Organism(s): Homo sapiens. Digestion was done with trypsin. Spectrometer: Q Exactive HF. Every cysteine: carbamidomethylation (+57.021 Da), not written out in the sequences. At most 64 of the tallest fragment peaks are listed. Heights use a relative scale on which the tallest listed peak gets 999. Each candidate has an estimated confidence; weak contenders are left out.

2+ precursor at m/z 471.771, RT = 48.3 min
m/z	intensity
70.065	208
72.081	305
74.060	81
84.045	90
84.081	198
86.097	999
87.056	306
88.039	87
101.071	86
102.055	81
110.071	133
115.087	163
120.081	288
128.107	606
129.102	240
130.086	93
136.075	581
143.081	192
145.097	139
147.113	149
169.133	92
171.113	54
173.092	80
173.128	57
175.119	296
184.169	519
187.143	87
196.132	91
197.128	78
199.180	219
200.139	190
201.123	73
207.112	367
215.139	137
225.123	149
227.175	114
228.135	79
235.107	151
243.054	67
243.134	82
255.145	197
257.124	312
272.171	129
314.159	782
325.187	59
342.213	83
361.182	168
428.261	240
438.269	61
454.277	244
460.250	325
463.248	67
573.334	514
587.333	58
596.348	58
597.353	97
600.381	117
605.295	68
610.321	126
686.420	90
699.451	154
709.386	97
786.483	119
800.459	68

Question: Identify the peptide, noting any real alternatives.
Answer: AANILVGER
Certainty: 99%

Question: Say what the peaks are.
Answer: 175.12 [y1 +R], 361.18 [y3 +GE], 460.25 [y4 +V], 573.33 [y5 +L], 686.42 [y6 +I], 800.46 [y7 +N], 143.08 [b2 +AA], 257.12 [b3 +N], 115.09 [a2], 72.08 [Imm-V], 84.05 [Imm-E-18], 86.10 [Imm-L/I], 87.06 [Imm-N], 102.06 [Imm-E]

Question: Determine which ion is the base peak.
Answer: At m/z 86.097 the ion is Imm-L/I, which denotes the immonium ion of leucine or isoleucine.